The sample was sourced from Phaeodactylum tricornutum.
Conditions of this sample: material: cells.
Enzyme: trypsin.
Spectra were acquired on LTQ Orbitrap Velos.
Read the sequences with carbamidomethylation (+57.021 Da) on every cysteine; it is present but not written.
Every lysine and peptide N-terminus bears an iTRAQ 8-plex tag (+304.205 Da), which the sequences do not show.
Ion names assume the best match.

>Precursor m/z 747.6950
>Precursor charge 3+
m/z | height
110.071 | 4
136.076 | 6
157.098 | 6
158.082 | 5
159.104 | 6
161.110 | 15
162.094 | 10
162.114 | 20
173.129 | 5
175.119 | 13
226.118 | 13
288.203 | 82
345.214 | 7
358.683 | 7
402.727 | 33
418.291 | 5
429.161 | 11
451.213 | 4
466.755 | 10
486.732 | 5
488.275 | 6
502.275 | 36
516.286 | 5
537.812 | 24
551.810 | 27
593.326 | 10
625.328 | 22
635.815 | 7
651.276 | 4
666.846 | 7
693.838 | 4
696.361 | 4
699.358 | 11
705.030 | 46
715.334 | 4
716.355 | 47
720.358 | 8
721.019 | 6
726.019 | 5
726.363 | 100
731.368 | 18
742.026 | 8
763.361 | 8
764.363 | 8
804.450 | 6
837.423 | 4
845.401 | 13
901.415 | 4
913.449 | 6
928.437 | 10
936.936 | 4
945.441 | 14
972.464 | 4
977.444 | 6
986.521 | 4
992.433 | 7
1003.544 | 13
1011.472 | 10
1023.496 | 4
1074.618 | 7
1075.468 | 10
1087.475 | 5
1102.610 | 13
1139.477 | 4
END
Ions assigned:
| m/z | ion |
|---|---|
| 175.119 | y1 |
| 288.203 | y2 |
| 345.214 | b3^2 |
| 358.683 | y6^2 |
| 402.727 | b4^2 |
| 418.291 | b1 |
| 429.161 | int(PTDD) |
| 466.755 | b5^2 |
| 502.275 | b6^2 |
| 551.810 | b7^2 |
| 625.328 | b8^2 |
| 716.355 | y6 |
| 726.363 | prec-CH4SO^3 |
| 742.026 | prec-NH3^3 |
| 763.361 | b10^2 |
| 804.450 | b4 |
| 845.401 | y7 |
| 928.437 | y8-CH4SO |
| 977.444 | b14^2 |
| 986.521 | b6-NH3 |
| 992.433 | y8 |
| 1003.544 | b6 |
| 1074.618 | a7 |
| 1075.468 | y9-CH4SO |
| 1102.610 | b7 |
| 1139.477 | y9 |
Peptide: LRDDQAVM(+15.99)M(+15.99)EPTDDLR
Match probability: 0.99
Modifications: oxidation on M8 and oxidation on M9
Share of listed intensity explained: 60%
Backbone bonds with an ion: 11 of 15
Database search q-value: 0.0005
Protein: Uncharacterized protein (PTTT1_LOCUS7647, A0A8J9WZP8)
Neutral mass: 2240.063 Da
Residues the ladder does not order: R2-D3, P11-D14